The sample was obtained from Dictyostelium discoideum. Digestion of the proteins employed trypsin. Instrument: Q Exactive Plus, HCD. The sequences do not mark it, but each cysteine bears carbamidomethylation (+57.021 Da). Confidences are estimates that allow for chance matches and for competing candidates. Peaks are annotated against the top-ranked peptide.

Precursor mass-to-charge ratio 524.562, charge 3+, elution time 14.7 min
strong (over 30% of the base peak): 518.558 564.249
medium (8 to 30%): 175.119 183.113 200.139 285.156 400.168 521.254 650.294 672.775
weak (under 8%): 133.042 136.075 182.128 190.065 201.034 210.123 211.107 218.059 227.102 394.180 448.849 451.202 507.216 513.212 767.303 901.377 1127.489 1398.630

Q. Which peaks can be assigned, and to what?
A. prec-H2O+++ at 518.558 | y9++ at 564.249 | y11++ at 672.775 | a2+ at 200.139 | b3+ at 285.156 | y5+ at 650.294 | y1+ at 175.119 | y4+ at 521.254 | y7++ at 451.202 | b2-H2O+ at 210.123 | b2-NH3+ at 211.107 | internal-GC at 218.059 | internal-PE at 227.102 | y9+ at 1127.489 | internal-GC-CO at 190.065 | imm. C(cam) at 133.042 | y11+++ at 448.849 | y6++ at 394.180

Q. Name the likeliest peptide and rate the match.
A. QVGCPENHECVSR
Est. probability: 99%
Close rivals: none